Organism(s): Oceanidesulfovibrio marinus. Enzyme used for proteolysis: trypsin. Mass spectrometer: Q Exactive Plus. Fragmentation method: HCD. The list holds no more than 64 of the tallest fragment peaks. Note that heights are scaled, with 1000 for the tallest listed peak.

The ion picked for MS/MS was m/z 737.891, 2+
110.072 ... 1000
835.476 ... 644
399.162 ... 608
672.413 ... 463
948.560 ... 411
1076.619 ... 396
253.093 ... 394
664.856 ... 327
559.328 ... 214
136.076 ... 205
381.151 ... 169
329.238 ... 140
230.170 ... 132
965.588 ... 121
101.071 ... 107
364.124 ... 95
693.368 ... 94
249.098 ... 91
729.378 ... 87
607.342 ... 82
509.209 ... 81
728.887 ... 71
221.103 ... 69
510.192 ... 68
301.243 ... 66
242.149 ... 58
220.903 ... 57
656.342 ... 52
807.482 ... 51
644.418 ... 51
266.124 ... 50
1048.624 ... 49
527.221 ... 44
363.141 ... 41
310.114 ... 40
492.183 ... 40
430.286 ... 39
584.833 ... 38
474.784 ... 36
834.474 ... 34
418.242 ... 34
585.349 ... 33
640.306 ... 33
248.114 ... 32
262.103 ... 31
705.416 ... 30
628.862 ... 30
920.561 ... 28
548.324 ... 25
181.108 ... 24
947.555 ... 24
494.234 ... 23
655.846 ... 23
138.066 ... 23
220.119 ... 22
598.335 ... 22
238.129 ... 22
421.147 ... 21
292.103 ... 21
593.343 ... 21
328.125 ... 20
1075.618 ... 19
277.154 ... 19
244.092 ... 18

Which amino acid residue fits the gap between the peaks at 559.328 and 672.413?
A gap of 113.085 fits leucine or isoleucine (L/I), residue mass 113.084.

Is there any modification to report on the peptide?
Yes, namely a TMT 6/10/11-plex tag on the N-terminus.

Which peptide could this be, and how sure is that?
[+229.1629]-VTELYLQHDGA, 99%

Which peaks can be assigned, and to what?
| m/z | ion |
|---|---|
| 262.103 | y3 |
| 399.162 | y4 |
| 527.221 | y5 |
| 640.306 | y6 |
| 329.238 | b1 |
| 430.286 | b2 |
| 559.328 | b3 |
| 672.413 | b4 |
| 835.476 | b5 |
| 948.560 | b6 |
| 1076.619 | b7 |
| 607.342 | b8(2+) |
| 664.856 | b9(2+) |
| 693.368 | b10(2+) |
| 244.092 | y3-H2O |
| 381.151 | y4-H2O |
| 509.209 | y5-H2O |
| 510.192 | y5-NH3 |
| 598.335 | b8-H2O(2+) |
| 655.846 | b9-H2O(2+) |
| 656.342 | b9-NH3(2+) |
| 301.243 | a1 |
| 644.418 | a4 |
| 807.482 | a5 |
| 920.561 | a6 |
| 1048.624 | a7 |
| 728.887 | prec-H2O(2+) |
| 729.378 | prec-NH3(2+) |
| 238.129 | internal QH-CO |
| 242.149 | internal LQ |
| 253.093 | internal HD |
| 266.124 | internal QH |
| 277.154 | internal LY |
| 310.114 | internal HDG |
| 494.234 | internal LQHD |
| 101.071 | immonium Q |
| 110.072 | immonium H |
| 136.076 | immonium Y |
| 230.170 | intact tag |

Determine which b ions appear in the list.
b1, b2, b3, b4, b5, b6, b7, b8, b9 and b10.